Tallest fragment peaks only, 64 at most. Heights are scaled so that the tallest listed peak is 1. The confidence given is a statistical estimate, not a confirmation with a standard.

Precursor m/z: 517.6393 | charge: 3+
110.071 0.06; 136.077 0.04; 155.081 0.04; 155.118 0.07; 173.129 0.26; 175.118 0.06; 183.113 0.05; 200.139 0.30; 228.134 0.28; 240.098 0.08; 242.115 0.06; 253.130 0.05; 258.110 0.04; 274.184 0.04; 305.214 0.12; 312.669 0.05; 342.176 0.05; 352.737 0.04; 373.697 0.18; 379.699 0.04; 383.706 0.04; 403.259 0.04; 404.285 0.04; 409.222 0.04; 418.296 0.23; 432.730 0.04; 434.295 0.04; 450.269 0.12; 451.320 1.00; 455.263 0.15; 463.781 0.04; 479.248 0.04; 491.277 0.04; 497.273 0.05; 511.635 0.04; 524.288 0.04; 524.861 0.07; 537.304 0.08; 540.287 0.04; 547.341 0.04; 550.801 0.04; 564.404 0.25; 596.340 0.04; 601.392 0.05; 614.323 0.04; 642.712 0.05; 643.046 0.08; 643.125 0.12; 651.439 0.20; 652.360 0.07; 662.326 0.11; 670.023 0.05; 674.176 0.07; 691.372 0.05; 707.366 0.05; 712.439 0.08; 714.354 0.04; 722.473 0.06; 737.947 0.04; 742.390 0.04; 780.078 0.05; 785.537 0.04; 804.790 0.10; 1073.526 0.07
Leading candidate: NLNLVSSTASIK[+304.2071]
Match confidence: 99%
Mods: a TMTpro tag on K12
Monoisotopic mass: 1549.9000 Da
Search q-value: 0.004
Protein match: Rho GTPase-activating protein 35 (ARHGAP35, Q9NRY4)
Position in protein: 764-775
Organism: Homo sapiens
Observed mass: 1549.896 Da
Assignments: a2 (200.139) | b2 (228.134) | intact tag (305.214) | b3 (342.176) | y4-H2O^2 (352.737) | y5-H2O^2 (403.259) | y1-NH3 (434.295) | y1 (451.320) | b4 (455.263) | prec-H2O^3 (511.635) | b5-NH3 (537.304) | y2 (564.404) | y3 (651.439) | y4 (722.473)

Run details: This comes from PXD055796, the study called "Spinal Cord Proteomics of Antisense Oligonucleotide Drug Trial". In terms of species, the sample is from Homo sapiens. Recorded for this sample: run type: fraction series; material: spinal cord tissue; extract: high-pH reversed-phase peptide fraction; fraction: 87. Protease used: trypsin. Peptides were fragmented with HCD and the spectra were recorded on Orbitrap Astral.